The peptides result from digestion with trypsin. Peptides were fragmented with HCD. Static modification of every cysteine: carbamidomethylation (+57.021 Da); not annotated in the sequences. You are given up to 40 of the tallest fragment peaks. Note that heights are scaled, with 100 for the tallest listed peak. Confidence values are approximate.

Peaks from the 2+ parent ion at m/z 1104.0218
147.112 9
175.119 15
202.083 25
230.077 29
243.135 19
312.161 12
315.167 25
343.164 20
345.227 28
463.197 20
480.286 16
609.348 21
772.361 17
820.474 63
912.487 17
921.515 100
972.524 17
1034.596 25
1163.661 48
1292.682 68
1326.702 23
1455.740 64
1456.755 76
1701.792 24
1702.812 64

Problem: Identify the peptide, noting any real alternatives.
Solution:
- DGGLYDMYEEITGGYVVGLR | near certain, 99%

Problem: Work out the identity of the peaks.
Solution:
* 175.119 = y1
* 345.227 = y3
* 820.474 = y8
* 921.515 = y9
* 1034.596 = y10
* 1163.661 = y11
* 1292.682 = y12
* 1455.740 = y13
* 1701.792 = y15
* 230.077 = b3
* 343.164 = b4
* 202.083 = a3
* 315.167 = a4
* 243.135 = internal EI
* 1456.755 = y13 iso1

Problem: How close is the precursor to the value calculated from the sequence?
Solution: The theoretical m/z is 1104.0199, which gives an error of +1.7 ppm.

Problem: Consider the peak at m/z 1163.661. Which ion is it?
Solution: m/z 1163.661 is y11: the last 11 residues (EITGGYVVGLR), charge 1+.

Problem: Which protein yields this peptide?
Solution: Porin domain-containing protein (B9G79_03575, A0A1Z3N5L8, Bdellovibrio bacteriovorus), residues 327 to 346.